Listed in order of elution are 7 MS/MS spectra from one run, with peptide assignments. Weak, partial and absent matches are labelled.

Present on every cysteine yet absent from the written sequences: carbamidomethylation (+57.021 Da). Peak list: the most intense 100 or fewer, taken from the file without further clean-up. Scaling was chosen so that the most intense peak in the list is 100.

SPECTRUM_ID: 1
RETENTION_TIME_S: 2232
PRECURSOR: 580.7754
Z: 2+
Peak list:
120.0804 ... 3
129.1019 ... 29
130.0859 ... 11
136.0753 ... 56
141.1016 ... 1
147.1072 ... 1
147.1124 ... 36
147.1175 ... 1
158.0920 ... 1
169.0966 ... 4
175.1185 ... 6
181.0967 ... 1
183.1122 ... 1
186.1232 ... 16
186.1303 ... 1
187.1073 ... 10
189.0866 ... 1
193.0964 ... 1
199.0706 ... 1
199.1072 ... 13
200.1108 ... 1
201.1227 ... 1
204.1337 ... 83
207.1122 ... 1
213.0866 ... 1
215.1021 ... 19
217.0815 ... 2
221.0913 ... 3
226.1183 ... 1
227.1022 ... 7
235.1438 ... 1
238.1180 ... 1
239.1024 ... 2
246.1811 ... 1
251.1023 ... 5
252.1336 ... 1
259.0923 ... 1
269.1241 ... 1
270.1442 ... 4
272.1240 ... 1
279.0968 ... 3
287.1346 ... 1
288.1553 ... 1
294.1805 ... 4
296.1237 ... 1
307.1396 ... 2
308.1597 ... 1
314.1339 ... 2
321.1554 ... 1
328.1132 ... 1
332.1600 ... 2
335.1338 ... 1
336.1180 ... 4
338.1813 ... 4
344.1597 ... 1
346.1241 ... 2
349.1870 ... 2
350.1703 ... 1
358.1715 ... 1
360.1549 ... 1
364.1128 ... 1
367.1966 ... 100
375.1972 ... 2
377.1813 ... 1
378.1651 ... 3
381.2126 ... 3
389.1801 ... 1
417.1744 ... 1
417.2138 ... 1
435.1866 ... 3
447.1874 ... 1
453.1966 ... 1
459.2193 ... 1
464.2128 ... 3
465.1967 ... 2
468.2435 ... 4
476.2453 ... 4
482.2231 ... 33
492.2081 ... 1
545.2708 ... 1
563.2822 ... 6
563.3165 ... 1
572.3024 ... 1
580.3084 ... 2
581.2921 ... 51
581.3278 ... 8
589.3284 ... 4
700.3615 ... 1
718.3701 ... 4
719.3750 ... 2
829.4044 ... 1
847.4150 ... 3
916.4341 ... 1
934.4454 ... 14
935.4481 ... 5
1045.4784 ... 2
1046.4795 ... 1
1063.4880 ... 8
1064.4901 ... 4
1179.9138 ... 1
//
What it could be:
* PESEELTAER: 0.90
Share of listed intensity explained: 14% | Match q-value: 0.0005 | Precursor neutral mass: 1159.536 Da
Fragment annotation: 934.4454: y(8), 199.1072: a(2), 1063.4880: y(9), 227.1022: b(2), 175.1185: y(1), 935.4481: y(8) iso1, 718.3701: y(6), 589.3284: y(5), 476.2453: y(4), 1064.4901: y(9) iso1, 847.4150: y(7), 1045.4784: y(9)-H2O, 719.3750: y(6) iso1, 375.1972: y(3), 314.1339: b(3), 700.3615: y(6)-H2O, 158.0920: y(1)-NH3, 916.4341: y(8)-H2O, 296.1237: b(3)-H2O, 287.1346: y(2)-NH3, 200.1108: a(2) iso1, 1046.4795: y(9)-H2O iso1, 829.4044: y(7)-H2O, 358.1715: y(3)-NH3, 572.3024: y(5)-NH3, 459.2193: y(4)-NH3

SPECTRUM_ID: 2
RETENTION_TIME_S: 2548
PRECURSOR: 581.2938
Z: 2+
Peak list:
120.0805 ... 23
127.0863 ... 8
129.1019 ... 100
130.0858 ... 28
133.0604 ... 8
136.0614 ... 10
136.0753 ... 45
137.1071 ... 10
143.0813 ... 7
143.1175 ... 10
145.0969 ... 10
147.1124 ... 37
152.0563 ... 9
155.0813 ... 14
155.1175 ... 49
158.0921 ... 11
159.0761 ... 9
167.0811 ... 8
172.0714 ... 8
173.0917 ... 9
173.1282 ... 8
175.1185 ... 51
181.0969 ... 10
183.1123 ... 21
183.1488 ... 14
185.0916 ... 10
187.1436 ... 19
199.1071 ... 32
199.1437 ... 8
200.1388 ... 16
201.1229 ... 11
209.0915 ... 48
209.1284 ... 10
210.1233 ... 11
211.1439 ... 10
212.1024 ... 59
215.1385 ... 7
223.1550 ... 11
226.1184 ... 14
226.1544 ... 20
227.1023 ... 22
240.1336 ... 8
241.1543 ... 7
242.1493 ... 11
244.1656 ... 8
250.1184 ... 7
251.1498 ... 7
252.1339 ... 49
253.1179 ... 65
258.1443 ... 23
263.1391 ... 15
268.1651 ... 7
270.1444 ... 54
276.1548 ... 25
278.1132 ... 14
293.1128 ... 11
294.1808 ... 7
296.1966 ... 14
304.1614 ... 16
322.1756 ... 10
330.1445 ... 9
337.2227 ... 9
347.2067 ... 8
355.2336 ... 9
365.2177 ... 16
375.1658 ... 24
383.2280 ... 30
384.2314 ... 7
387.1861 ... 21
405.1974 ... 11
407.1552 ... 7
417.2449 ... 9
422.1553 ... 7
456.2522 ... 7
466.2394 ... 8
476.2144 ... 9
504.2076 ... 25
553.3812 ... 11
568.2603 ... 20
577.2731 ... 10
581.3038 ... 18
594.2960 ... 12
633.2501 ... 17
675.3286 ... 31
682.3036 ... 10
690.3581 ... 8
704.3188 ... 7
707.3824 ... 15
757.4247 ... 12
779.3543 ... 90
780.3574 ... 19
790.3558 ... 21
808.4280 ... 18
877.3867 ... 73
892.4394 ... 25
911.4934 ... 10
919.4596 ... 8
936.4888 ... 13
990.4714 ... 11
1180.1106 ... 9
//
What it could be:
* (+26.02)-DKLPNYEEK: 0.80
Precursor neutral mass: 1160.573 Da
Fragment annotation: 129.1019: y(1)-H2O, 779.3543: y(6), 253.1179: b(2)-NH3, 270.1444: b(2), 252.1339: b(2)-H2O, 136.0753: imm(Y), 147.1124: y(1), 383.2280: b(3), 130.0858: y(1)-NH3, 892.4394: y(7), 504.2076: internal PNYE, 276.1548: y(2), 375.1658: internal PNY, 258.1443: y(2)-H2O, 387.1861: y(3)-H2O, 568.2603: y(4), 780.3574: y(6) iso1, 633.2501: internal PNYEE, 365.2177: b(3)-H2O, 405.1974: y(3), 242.1493: a(2), 682.3036: y(5), 355.2336: a(3), 384.2314: b(3) iso1, 422.1553: internal YEE, 407.1552: internal NYE

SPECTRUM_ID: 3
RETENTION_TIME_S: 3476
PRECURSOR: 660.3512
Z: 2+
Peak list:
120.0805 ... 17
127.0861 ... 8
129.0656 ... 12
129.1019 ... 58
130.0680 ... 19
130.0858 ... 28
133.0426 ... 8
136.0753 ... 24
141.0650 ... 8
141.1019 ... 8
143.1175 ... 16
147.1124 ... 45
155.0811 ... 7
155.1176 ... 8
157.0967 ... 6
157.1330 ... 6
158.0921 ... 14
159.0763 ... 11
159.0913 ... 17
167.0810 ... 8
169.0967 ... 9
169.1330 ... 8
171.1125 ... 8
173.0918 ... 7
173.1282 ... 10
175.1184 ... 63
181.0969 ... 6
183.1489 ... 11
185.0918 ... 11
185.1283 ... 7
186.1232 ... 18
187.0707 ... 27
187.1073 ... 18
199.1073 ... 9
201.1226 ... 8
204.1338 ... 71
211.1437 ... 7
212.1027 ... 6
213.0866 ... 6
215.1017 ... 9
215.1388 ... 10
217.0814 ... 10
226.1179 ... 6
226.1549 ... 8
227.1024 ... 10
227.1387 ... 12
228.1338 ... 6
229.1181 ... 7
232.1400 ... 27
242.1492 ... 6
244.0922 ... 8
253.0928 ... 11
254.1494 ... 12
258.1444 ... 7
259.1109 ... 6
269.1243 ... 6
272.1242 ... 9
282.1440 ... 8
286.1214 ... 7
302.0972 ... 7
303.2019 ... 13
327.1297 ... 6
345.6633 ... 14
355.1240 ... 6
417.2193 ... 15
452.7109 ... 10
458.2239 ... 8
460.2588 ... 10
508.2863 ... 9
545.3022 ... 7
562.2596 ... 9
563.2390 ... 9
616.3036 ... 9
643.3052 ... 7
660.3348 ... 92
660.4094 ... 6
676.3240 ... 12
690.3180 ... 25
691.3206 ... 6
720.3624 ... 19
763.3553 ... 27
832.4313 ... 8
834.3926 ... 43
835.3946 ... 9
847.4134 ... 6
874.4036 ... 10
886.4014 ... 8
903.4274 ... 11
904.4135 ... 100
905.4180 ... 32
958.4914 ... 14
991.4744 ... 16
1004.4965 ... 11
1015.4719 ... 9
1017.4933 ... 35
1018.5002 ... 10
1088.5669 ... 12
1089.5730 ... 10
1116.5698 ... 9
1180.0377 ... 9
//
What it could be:
* (+26.02)-SRYEQVDLVGK: 0.45
Precursor neutral mass: 1318.688 Da
Fragment annotation: 904.4135: b(7), 204.1338: y(2), 129.1019: y(1)-H2O, 147.1124: y(1), 1017.4933: b(8), 905.4180: b(7) iso1, 130.0858: y(1)-NH3, 690.3180: b(5), 136.0753: imm(Y), 186.1232: y(2)-H2O, 187.1073: y(2)-NH3, 345.6633: b(5)²⁺, 303.2019: y(3), 1088.5669: a(9), 1018.5002: b(8) iso1, 1089.5730: a(9) iso1, 452.7109: b(7)²⁺, 562.2596: b(4), 1116.5698: b(9), 886.4014: b(7)-H2O, 691.3206: b(5) iso1

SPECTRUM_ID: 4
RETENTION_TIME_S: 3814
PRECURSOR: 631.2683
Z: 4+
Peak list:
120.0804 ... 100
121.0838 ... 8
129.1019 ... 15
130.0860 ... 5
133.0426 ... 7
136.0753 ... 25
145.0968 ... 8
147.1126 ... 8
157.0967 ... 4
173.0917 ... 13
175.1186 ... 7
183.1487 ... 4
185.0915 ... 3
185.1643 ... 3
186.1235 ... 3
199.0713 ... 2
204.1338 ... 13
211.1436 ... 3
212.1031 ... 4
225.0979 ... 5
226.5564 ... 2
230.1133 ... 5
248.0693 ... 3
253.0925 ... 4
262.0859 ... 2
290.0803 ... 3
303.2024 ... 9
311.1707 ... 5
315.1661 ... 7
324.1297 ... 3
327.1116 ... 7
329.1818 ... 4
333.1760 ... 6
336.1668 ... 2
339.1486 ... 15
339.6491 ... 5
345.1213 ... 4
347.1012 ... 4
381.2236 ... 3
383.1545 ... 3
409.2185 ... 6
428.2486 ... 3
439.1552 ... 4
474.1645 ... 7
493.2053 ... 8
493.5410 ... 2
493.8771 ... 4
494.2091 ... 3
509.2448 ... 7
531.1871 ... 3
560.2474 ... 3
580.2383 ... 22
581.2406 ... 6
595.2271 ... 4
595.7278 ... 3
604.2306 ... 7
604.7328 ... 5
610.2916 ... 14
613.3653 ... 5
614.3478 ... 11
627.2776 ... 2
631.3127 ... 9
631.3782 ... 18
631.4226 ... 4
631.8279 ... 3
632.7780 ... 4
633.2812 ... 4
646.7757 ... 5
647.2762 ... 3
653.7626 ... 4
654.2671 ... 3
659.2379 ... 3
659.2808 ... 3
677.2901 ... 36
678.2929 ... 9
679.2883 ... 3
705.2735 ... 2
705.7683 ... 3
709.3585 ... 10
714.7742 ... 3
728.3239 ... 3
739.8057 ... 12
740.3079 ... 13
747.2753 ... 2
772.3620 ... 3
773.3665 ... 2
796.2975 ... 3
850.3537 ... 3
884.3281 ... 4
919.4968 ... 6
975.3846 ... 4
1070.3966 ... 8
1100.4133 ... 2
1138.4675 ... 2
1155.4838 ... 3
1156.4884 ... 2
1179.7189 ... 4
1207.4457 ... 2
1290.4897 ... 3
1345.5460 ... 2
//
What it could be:
* TAVHSEFMHDHADYGFPSCEGK: 0.99
Share of listed intensity explained: 64% | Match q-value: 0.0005 | Precursor neutral mass: 2521.044 Da
Fragment annotation: 120.0804: imm(F), 677.2901: y(6), 136.0753: imm(Y), 580.2383: y(5), 129.1019: y(1)-H2O, 339.1486: y(6)²⁺, 740.3079: b(13)²⁺ iso1, 204.1338: y(2), 173.0917: b(2), 739.8057: b(13)²⁺, 678.2929: y(6) iso1, 147.1126: y(1), 493.2053: y(4), 121.0838: imm(F) iso1, 145.0968: a(2), 474.1645: internal PSCE, 133.0426: imm(C(cam)), 327.1116: internal PSC-H2O, 315.1661: y(3)-H2O, 409.2185: b(4), 333.1760: y(3), 581.2406: y(5) iso1, 130.0860: y(1)-NH3, 339.6491: y(6)²⁺ iso1, 225.0979: internal HS, 646.7757: b(11)²⁺, 345.1213: internal PSC, 347.1012: internal CEG, 157.0967: internal PS-CO, 253.0925: internal HD, 439.1552: internal DHAD, 381.2236: a(4), 290.0803: internal CE, 531.1871: internal PSCEG, 1155.4838: b(10), 659.2808: y(6)-H2O, 647.2762: b(11)²⁺ iso1, 772.3620: b(7), 186.1235: y(2)-H2O, 185.0915: internal PS, 494.2091: y(4) iso1, 248.0693: internal SC, 324.1297: internal DHA, 262.0859: internal CE-CO, 773.3665: b(7) iso1, 1156.4884: b(10) iso1

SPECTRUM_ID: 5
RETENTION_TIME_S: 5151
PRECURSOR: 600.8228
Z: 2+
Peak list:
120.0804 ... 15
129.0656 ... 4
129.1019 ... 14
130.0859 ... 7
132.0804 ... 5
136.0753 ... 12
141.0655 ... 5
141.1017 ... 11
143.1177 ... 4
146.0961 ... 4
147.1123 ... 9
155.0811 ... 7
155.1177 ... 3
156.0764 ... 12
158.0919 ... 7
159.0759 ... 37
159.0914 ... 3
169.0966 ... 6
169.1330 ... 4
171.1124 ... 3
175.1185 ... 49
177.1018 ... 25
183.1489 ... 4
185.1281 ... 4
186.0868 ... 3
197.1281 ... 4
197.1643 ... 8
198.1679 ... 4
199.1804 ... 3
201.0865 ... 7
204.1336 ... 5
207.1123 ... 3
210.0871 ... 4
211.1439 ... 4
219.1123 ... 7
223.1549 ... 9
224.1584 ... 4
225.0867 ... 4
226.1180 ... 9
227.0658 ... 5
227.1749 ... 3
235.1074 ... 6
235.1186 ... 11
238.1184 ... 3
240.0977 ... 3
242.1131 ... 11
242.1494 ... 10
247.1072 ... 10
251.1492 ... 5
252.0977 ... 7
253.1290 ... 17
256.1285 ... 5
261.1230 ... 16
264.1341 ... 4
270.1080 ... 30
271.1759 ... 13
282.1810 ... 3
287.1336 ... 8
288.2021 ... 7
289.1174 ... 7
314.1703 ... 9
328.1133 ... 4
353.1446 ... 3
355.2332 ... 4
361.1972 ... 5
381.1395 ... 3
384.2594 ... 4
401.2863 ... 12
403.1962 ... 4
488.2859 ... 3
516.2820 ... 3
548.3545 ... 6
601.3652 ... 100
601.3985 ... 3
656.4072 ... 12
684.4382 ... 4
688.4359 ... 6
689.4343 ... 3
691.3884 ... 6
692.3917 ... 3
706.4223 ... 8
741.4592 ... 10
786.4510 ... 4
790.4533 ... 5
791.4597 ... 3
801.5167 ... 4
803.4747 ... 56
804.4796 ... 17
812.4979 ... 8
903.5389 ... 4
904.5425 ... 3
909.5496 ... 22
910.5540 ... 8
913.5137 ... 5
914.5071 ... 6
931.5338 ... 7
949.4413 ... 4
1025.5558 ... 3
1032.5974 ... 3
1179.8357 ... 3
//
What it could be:
* (+26.02)-DQQPGTFLLR: 0.80
Precursor neutral mass: 1199.631 Da
Fragment annotation: 803.4747: y(7), 175.1185: y(1), 270.1080: b(2), 804.4796: y(7) iso1, 120.0804: imm(F), 271.1759: y(2)-NH3, 401.2863: y(3), 242.1131: a(2), 706.4223: y(6), 158.0919: y(1)-NH3, 252.0977: b(2)-H2O, 931.5338: y(8), 288.2021: y(2), 914.5071: y(8)-NH3, 548.3545: y(4), 256.1285: internal PGT, 786.4510: y(7)-NH3, 384.2594: y(3)-NH3, 403.1962: internal PGTF, 516.2820: internal PGTFL, 238.1184: internal PGT-H2O, 381.1395: b(3)-NH3

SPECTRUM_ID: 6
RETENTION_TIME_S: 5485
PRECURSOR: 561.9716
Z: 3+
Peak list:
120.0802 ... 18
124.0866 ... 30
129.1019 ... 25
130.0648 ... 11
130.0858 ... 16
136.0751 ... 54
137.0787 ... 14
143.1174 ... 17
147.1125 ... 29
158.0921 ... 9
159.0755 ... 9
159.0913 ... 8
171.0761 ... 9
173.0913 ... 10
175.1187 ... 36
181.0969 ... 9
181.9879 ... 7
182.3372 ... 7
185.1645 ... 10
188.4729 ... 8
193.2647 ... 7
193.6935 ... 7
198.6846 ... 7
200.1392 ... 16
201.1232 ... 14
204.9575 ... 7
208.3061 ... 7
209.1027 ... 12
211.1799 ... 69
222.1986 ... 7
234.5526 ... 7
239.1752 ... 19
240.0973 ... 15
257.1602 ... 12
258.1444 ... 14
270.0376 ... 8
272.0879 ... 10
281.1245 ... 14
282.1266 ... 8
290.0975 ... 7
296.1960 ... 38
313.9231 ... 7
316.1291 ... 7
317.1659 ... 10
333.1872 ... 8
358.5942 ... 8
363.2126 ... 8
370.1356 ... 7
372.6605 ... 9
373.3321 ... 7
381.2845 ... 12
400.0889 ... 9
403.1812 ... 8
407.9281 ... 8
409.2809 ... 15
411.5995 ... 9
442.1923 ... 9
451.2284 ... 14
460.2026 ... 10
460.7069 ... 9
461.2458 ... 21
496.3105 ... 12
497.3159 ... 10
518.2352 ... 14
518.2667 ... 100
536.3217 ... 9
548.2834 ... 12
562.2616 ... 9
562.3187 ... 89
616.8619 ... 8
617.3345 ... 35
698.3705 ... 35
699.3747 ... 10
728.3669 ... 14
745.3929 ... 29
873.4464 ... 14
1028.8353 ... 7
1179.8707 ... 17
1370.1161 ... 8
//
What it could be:
* (+26.02)-VIGLSSDLQQVGGASAR: 0.90
Share of listed intensity explained: 42% | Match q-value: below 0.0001 | Precursor neutral mass: 1682.893 Da
Fragment annotation: 518.2667: y(6), 211.1799: a(2), 296.1960: b(3), 175.1187: y(1), 698.3705: b(7), 617.3345: y(7), 745.3929: y(8), 461.2458: y(5), 239.1752: b(2), 409.2809: b(4), 201.1232: internal LS, 258.1444: internal GLS, 728.3669: y(8)-NH3, 873.4464: y(9), 496.3105: b(5), 381.2845: a(4), 272.0879: internal SSD-H2O, 699.3747: b(7) iso1, 158.0921: y(1)-NH3, 159.0755: internal AS, 333.1872: y(3), 403.1812: internal LSSD, 290.0975: internal SSD

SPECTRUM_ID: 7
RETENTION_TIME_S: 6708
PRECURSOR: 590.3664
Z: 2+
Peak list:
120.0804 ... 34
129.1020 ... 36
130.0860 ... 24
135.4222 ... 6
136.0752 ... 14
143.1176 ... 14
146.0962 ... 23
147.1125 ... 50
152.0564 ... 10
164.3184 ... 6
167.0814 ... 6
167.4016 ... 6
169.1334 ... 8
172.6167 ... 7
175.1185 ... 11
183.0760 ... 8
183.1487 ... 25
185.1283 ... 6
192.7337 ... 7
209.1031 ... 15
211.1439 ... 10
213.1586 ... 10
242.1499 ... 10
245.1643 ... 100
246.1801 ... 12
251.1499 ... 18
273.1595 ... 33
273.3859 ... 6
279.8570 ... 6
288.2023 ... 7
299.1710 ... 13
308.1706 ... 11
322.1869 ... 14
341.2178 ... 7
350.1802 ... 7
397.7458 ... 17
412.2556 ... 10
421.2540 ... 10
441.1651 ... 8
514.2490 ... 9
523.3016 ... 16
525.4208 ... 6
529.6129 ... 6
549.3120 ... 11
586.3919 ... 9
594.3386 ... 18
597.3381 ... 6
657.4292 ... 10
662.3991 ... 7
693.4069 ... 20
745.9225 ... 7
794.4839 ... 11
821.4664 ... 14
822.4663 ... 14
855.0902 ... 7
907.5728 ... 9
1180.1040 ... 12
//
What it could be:
* (+26.02)-FVLHAVQLVK: 0.85
Share of listed intensity explained: 69% | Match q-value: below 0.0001 | Precursor neutral mass: 1178.718 Da
Fragment annotation: 245.1643: a(2), 147.1125: y(1), 129.1020: y(1)-H2O, 120.0804: imm(F), 273.1595: b(2), 130.0860: y(1)-NH3, 146.0962: a(1), 693.4069: b(6), 251.1499: internal LH, 594.3386: b(5), 397.7458: y(7)²⁺, 523.3016: b(4), 209.1031: internal HA, 821.4664: b(7), 822.4663: b(7) iso1, 322.1869: internal LHA, 299.1710: internal AVQ, 246.1801: y(2), 794.4839: y(7), 308.1706: internal HAV, 657.4292: y(6), 421.2540: internal VLHA, 242.1499: internal QL, 412.2556: internal AVQL, 213.1586: internal VL, 907.5728: y(8), 586.3919: y(5), 341.2178: internal VQL

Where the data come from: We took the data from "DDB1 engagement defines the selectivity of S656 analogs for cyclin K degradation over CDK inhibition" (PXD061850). Source organism: Homo sapiens. The proteins had been digested by trypsin. Acquisition details: instrument Q Exactive HF, fragmentation HCD.